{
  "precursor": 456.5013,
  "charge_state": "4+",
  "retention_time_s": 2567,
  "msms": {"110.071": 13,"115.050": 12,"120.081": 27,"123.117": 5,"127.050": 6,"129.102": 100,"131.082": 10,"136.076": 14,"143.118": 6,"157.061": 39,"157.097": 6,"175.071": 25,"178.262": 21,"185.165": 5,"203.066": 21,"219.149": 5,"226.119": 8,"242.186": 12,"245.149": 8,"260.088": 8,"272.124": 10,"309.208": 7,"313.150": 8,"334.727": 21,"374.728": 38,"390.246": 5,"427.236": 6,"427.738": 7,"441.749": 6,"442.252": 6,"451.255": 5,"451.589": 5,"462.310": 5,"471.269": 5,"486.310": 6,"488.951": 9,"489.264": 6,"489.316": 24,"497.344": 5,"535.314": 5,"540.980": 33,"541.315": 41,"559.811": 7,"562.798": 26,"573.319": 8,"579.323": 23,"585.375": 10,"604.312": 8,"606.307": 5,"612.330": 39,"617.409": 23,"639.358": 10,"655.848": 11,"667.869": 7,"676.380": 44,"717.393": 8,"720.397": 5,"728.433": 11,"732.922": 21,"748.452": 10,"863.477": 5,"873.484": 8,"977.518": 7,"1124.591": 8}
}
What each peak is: int(GV-28) 129.102, y11(2+) 676.380, y14(3+) 13C 541.315, y10(2+) 612.330, y6(2+) 374.728, y14(3+) 540.980, imm. F 120.081, y9(2+) 562.798, a2 175.071, y4 489.316, y5 617.409, y15(3+) 579.323, b2 203.066, y12(2+) 732.922, int(IK) 242.186, int(DGV) 272.124, y6 748.452, y12(3+) 488.951, b3 260.088, b15(3+) 573.319, y9 1124.591, y5(2+) 309.208, y8 977.518, y11-17(2+) 667.869, int(GV) 157.097, y8(2+) 489.264, y7 863.477, y3 390.246, y11(3+) 13C 451.589, y11(3+) 451.255
Rank 1: SDGVIKVFNDMKVRKS (99%)
Calculated monoisotopic mass: 1821.9771 Da
Precursor mass error: -0.6 ppm
Bonds covered: 14 of 15
Protein match: Cofilin-1 (CFL1, P23528)
Species: Homo sapiens
Residues the ladder does not order: R14-K15

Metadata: This one is from Homo sapiens. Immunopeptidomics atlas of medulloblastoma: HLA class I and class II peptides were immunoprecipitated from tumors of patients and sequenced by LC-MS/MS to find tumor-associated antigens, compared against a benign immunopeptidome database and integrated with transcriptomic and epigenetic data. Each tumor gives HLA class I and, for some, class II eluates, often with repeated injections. Conditions of this sample: material: brain tumor tissue; clinical group: medulloblastoma; extract: HLA class II immunoprecipitation (Tü39 and L243). No protease step here; the peptides were measured undigested. The instrument in this experiment was Orbitrap Fusion Lumos; ions were fragmented by HCD.